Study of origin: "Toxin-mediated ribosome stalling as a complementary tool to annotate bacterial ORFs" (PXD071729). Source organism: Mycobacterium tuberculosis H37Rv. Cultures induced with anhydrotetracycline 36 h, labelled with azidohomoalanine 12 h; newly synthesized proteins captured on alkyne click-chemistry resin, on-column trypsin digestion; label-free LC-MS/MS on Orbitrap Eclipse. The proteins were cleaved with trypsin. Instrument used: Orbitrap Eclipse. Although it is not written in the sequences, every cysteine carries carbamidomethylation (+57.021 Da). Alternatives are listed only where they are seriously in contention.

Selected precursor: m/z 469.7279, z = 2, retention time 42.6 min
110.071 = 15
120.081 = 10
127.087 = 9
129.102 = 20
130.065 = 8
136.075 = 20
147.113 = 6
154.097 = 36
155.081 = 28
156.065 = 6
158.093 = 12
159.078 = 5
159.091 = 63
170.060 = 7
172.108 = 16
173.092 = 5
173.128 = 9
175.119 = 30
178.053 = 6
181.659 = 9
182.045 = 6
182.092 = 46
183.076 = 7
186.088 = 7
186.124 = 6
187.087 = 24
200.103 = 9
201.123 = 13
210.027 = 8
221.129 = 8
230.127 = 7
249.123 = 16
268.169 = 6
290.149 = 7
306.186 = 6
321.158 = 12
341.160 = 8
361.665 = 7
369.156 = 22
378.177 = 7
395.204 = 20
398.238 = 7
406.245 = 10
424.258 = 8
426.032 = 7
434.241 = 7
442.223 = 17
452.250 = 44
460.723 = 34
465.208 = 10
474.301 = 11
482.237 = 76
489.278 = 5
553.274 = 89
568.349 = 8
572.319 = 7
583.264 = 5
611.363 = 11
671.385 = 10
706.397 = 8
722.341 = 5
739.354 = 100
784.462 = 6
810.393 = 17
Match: QAWASGYR (99%)
Modifications: none
Elemental formula: C42H59N13O12
Monoisotopic mass: 937.4406 Da
Precursor mass error: +0.7 ppm
Matched intensity: 56%
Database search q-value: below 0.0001
Species: Mycobacterium tuberculosis
Neutral mass: 937.441 Da
Fragment matches: 136.075 (imm(Y)), 158.093 (y1-NH3), 159.078 (internal-AS), 159.091 (imm(W)), 172.108 (a2), 175.119 (y1), 182.092 (b2-H2O), 183.076 (b2-NH3), 200.103 (b2), 321.158 (y2-NH3), 361.665 (y6-NH3 2+), 369.156 (b3-NH3), 378.177 (y3-NH3), 395.204 (y3), 460.723 (parent-H2O 2+), 465.208 (y4-NH3), 482.237 (y4), 553.274 (y5), 583.264 (b6-H2O), 739.354 (y6), 810.393 (y7)